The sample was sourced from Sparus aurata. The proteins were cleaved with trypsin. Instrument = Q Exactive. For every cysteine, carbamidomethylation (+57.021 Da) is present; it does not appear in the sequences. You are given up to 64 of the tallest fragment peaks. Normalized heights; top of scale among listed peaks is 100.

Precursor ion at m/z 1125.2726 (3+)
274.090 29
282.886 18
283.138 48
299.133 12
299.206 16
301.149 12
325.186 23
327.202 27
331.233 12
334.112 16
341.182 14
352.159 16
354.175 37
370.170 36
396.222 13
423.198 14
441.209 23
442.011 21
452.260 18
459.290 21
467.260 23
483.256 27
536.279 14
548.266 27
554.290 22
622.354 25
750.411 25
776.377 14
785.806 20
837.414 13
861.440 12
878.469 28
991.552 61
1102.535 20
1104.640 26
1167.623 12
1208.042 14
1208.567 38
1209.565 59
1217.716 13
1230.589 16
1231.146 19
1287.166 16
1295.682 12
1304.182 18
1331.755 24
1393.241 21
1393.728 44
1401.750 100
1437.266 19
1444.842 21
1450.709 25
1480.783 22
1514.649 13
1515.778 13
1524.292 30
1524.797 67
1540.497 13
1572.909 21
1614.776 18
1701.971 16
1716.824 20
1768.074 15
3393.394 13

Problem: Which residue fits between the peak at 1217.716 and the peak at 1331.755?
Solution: The gap is 114.039, which matches asparagine (N), residue mass 114.043.

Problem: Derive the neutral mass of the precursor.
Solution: By the relation M = (m/z − 1.00728) × 3, M is 3372.796 Da.

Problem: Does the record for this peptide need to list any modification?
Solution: No modification to report.

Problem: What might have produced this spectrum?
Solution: AAALSSAPVQQQQQHQQQINLLLQQYQALK
Reliability: confident

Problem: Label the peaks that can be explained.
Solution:
331.233	y3
459.290	y4
622.354	y5
750.411	y6
878.469	y7
991.552	y8
1104.640	y9
1217.716	y10
1331.755	y11
1444.842	y12
1572.909	y13
1401.750	y23++
1437.266	y24++
1480.783	y25++
1524.292	y26++
327.202	b4
837.414	b16++
861.440	y7-NH3
1231.146	y20-NH3++
1393.241	y23-NH3++
1515.778	y26-NH3++
396.222	b5-H2O
483.256	b6-H2O
554.290	b7-H2O
1304.182	b24-NH3++
299.206	a4
325.186	int. PVQ
1524.797	y26++ isotope